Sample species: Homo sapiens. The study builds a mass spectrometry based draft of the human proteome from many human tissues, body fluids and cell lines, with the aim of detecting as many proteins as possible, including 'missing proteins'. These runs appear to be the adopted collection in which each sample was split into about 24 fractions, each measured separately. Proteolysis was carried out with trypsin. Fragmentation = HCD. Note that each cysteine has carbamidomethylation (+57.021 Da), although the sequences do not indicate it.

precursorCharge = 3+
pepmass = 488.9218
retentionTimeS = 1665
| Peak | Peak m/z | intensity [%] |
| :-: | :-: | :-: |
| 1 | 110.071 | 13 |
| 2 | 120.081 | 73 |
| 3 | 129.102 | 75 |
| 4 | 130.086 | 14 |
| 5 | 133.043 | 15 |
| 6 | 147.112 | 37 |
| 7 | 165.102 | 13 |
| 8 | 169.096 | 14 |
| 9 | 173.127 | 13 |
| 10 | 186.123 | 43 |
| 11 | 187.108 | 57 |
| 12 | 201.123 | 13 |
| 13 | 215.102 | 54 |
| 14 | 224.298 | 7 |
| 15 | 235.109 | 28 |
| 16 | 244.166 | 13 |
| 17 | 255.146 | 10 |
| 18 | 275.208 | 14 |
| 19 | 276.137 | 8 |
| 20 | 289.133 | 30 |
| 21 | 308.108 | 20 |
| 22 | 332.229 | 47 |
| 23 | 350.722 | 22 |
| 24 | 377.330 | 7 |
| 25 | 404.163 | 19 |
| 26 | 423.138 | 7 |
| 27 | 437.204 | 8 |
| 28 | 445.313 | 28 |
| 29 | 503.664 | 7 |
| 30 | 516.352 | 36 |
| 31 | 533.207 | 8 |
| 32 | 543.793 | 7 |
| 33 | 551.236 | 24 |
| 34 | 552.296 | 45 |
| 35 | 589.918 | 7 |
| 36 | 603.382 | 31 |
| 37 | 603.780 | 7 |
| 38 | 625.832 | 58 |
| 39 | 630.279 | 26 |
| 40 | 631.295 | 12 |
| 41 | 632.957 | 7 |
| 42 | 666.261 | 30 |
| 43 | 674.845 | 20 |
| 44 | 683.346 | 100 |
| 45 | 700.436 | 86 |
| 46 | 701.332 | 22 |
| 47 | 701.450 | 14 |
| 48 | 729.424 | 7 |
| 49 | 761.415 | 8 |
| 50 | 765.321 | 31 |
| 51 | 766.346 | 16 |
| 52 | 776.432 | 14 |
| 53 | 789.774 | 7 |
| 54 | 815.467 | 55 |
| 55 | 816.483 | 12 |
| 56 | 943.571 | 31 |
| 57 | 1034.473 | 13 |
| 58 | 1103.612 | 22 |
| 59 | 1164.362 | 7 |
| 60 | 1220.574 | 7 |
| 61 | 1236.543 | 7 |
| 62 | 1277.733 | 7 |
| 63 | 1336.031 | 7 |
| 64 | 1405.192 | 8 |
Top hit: VDFCKDPSAIGKK
Match confidence: confident
PTMs: only the fixed ones
Explained intensity: 66%
Neutral mass: 1463.744 Da
Order not fixed by the main ion series: C4-K5
Fragment assignments:
m/z 147.112: y1
m/z 275.208: y2
m/z 332.229: y3
m/z 445.313: y4
m/z 516.352: y5
m/z 603.382: y6
m/z 700.436: y7
m/z 350.722: y7++
m/z 815.467: y8
m/z 552.296: y10++
m/z 625.832: y11++
m/z 683.346: y12++
m/z 215.102: b2
m/z 765.321: b6
m/z 129.102: y1-H2O
m/z 130.086: y1-NH3
m/z 187.108: a2
m/z 186.123: internal GK
m/z 289.133: internal CK
m/z 308.108: internal FC
m/z 404.163: internal CKD
m/z 120.081: imm(F)
m/z 133.043: imm(C(cam))